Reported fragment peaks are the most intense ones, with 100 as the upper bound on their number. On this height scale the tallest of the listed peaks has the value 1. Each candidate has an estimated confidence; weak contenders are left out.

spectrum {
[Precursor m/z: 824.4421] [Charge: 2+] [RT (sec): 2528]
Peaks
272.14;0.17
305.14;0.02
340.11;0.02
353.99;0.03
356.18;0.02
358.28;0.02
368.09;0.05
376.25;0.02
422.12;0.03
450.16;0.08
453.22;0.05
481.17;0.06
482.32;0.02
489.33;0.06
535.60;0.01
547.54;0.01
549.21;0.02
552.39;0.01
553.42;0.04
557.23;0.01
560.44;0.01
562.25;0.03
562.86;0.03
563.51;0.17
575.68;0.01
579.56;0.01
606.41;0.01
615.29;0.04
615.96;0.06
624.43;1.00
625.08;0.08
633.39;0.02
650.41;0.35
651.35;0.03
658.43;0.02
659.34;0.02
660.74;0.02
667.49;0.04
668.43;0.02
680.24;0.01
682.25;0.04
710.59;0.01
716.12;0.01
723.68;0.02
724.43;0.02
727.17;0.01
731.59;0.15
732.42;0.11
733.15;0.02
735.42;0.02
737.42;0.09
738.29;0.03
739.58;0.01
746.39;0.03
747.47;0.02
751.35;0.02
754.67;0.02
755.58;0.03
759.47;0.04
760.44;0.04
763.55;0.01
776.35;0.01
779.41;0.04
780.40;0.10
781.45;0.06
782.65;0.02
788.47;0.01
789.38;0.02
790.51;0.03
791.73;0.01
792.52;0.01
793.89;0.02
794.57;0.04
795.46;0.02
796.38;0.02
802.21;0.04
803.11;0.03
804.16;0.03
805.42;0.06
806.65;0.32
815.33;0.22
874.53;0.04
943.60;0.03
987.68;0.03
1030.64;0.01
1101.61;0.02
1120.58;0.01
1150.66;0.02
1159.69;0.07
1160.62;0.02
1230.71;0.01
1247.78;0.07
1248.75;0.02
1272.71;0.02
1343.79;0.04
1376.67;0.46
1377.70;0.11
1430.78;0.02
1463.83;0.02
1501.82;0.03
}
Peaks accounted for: y5 489.33; y7 +RD 760.44; y8 +N 874.53; y9 +L 987.68; y11 +PY 1247.78; y11++ 624.43; b10 1159.69; b11 +L 1272.71; b12 +A 1343.79; b14 +SA 1501.82; y14-H2O++ or y14-NH3++ 780.40; p-H2O++ 815.33; b10 13C 1160.62; y11 13C 1248.75
Assignment: AITDPYLNRDLASAK
ID confidence: very high, 99%
Mods: none | Formula: C72H118N20O24 | Calculated mass: 1646.8628 Da | Mass error: +4.2 ppm | Intensity explained: 31% | Neutral mass: 1646.870 Da | Stretches of unproven order: A1-D4, P5-Y6, R9-D10, S13-A14

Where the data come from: organism=Acidithiobacillus caldus. Recorded for this sample: strain: DSM 8584; genome: GCF_000175575.2; setting: axenic continuous culture, 38 °C; medium: Mackintosh basal salt medium with 5 mM potassium tetrathionate, pH 2.0. The protease here was trypsin. MS instrument: LTQ Orbitrap Elite | fragmentation: CID. Fragment m/z values are accurate only to about 0.5.